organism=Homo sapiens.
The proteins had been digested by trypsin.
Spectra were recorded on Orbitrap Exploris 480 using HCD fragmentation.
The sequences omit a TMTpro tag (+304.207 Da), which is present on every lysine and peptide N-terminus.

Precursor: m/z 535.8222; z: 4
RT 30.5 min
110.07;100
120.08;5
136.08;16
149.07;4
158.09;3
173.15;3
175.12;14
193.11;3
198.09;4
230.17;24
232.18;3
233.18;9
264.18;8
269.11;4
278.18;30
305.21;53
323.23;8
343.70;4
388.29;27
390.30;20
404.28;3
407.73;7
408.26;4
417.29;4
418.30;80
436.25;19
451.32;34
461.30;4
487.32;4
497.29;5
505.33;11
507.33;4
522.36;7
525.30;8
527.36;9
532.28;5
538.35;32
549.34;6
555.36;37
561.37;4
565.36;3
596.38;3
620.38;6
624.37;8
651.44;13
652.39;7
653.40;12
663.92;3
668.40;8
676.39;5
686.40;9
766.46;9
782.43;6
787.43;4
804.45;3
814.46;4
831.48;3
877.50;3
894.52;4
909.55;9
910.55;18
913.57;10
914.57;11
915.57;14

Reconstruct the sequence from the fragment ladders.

Precursor at m/z 535.8222 and 4+, hence neutral mass 2139.260 Da.

Starting from water plus a proton (19.018), the y series reads from the C-terminus:
y1 451.32: +432.30 = K(+304.21)
y2 538.35: +87.03 = S
y3 651.44: +113.09 = L/I
y4 766.46: +115.02 = D
y5 894.52: +128.06 = Q
Last y ion to whole peptide (MH+): 1245.75 = residues left unassigned

b ladder, starting at 1.007 for a proton, read from the N-terminus:
b1 418.30: +417.29 = L/I with the terminal +304.21
b2 555.36: +137.06 = H
b3 686.40: +131.04 = M
b4 814.46: +128.06 = Q

Joining the ladders at b 814.46 and y 894.52: 432.29 = K(+304.21)

The peptide comes out as IHMQKQDLSK, calculated mass 2139.266 Da. The ladders do not distinguish L from I.

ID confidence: 99%
Peak labels: 110.07 is imm(H), 269.11 is int(HM), 278.18 is b2++, 305.21 is tag ion, 343.70 is b3++, 390.30 is a1, 407.73 is b4++, 418.30 is b1, 451.32 is y1, 497.29 is b7+++, 527.36 is a2, 538.35 is y2, 555.36 is b2, 561.37 is int(QK), 651.44 is y3, 663.92 is y6++, 676.39 is int(KQD), 686.40 is b3, 766.46 is y4, 804.45 is int(QKQD), 814.46 is b4, 877.50 is y5-NH3, 894.52 is y5